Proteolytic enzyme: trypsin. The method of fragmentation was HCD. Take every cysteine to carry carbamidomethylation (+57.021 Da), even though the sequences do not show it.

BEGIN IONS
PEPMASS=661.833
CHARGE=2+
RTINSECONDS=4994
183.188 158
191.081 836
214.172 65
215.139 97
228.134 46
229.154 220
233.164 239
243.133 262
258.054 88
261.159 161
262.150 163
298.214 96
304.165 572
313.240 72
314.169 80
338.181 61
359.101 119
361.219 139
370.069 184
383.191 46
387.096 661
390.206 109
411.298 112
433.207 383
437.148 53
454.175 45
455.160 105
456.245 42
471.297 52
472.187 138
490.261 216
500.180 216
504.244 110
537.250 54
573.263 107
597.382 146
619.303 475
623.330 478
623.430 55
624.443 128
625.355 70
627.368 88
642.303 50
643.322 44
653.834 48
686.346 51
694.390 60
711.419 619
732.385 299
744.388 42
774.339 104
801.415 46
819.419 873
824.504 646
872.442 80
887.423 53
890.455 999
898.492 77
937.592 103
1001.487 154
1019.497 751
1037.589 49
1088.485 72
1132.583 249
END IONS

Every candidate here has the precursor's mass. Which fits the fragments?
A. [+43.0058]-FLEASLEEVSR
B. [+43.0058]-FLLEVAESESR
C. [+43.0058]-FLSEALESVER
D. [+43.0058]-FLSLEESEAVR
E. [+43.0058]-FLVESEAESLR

A, that is, [+43.0058]-FLEASLEEVSR. For the b and y ions, the match counts are 13 for A, 5 for B, 7 for C, 4 for D and 5 for E.

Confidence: 99%
Peak labels: 890.46 (y8); 819.42 (y7); 191.08 (b1); 1019.50 (y9); 304.17 (b2); 619.30 (y5); 433.21 (b3); 732.39 (y6); 243.13 (internal LE); 1132.58 (y10); 490.26 (y4); 262.15 (y2); 1001.49 (y9-18); 361.22 (y3); 504.24 (b4); 573.26 (b5-18); 215.14 (internal LE-28); 872.44 (y8-18); 314.17 (internal LEA); 686.35 (b6-18); 801.42 (y7-18)